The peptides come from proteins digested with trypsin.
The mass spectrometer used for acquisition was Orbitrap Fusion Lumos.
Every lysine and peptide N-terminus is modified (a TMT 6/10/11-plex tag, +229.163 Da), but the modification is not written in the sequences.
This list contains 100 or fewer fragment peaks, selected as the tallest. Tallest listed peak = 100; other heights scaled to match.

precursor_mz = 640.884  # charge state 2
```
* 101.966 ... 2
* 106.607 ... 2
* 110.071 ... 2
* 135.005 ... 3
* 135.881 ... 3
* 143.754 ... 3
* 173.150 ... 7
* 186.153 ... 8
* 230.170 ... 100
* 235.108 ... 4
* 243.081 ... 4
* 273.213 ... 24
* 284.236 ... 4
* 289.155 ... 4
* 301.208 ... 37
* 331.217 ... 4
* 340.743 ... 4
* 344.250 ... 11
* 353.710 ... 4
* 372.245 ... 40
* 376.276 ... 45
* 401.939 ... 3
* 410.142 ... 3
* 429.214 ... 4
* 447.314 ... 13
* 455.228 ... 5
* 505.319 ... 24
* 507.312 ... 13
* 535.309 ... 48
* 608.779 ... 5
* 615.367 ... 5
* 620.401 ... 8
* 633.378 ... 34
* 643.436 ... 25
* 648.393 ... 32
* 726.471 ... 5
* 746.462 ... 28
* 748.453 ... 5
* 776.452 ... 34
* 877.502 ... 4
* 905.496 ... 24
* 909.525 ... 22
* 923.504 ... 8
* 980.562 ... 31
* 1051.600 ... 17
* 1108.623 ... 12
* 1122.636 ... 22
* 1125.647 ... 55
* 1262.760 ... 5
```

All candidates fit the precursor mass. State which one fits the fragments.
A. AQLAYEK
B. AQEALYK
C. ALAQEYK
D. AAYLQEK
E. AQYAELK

D. The b and y ion matches total 6 for A, 4 for B, 4 for C, 12 for D and 4 for E.

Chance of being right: 0.99
Labelled peaks: 230.17 (intact tag) | 235.11 (internal AY) | 273.21 (a1) | 301.21 (b1) | 344.25 (a2) | 372.25 (b2) | 376.28 (y1) | 505.32 (y2) | 507.31 (a3) | 535.31 (b3) | 615.37 (y3-H2O) | 620.40 (a4) | 633.38 (y3) | 648.39 (b4) | 746.46 (y4) | 748.45 (a5) | 776.45 (b5) | 877.50 (a6) | 905.50 (b6) | 909.53 (y5) | 980.56 (y6)